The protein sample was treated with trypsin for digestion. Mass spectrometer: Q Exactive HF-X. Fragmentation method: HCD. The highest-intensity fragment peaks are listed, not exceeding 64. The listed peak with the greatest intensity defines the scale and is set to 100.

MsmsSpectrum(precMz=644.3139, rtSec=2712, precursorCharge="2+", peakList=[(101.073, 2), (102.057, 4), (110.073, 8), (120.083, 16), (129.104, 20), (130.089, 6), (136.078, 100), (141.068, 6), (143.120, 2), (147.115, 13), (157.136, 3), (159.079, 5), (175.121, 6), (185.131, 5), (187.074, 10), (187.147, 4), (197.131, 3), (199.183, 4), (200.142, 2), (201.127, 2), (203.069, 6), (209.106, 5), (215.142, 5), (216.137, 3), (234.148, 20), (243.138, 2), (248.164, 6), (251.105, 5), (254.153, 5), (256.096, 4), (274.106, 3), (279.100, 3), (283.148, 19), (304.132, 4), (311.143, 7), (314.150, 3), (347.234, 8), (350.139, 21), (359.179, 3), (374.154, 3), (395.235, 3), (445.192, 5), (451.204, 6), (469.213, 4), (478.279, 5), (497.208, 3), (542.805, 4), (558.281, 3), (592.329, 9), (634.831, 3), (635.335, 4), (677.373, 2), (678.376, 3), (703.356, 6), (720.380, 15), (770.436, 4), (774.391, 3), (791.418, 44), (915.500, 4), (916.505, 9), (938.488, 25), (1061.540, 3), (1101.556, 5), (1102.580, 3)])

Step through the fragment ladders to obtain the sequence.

Charge 2+ and m/z 644.3139 put the neutral mass of the precursor at 1286.613 Da.

Series: y; read from: C-terminus; start: water plus a proton (19.018):
y1 147.115: +128.097 = K
y2 234.148: +87.033 = S
y3 347.234: +113.086 = L/I
y4 478.279: +131.045 = M
y6 720.380: +242.101 = maybe N + Q; order not shown
y7 791.418: +71.038 = A
y8 938.488: +147.070 = F
y9 1101.556: +163.068 = Y
What is left from the last y ion to MH+: 186.06 = maybe W, or A + D, or E + G; order not shown

b series from the N-terminal end, starting value H+ (1.007):
b? 187.074: +186.067 = maybe W, or A + D, or E + G; order not shown
b? 350.139: +163.065 = Y
b? 497.208: +147.069 = F

What the steps support is [186.067]YFA[242.101]MLSK; they leave the rest open. Leu and Ile weigh the same, so both are written L.

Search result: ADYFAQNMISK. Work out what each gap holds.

186.067: AD, 186.064 by calculation
242.101: QN, 242.102 by calculation
Its calculated mass is 1286.597 Da, and the precursor gives 1286.613.

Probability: 0.99
Labelled peaks:
m/z 101.073: Q immonium
m/z 120.083: F immonium
m/z 129.104: y1-H2O
m/z 130.089: y1-NH3
m/z 136.078: Y immonium
m/z 147.115: y1
m/z 159.079: a2
m/z 187.074: b2
m/z 201.127: int IS
m/z 216.137: y2-H2O
m/z 234.148: y2
m/z 251.105: int DY-CO
m/z 279.100: int DY
m/z 283.148: int YF-CO
m/z 311.143: int YF
m/z 314.150: int AQN
m/z 347.234: y3
m/z 350.139: b3
m/z 359.179: int NMI
m/z 374.154: int QNM
m/z 445.192: int AQNM
m/z 469.213: a4
m/z 478.279: y4
m/z 497.208: b4
m/z 703.356: y6-NH3
m/z 720.380: y6
m/z 774.391: y7-NH3
m/z 791.418: y7
m/z 938.488: y8
m/z 1101.556: y9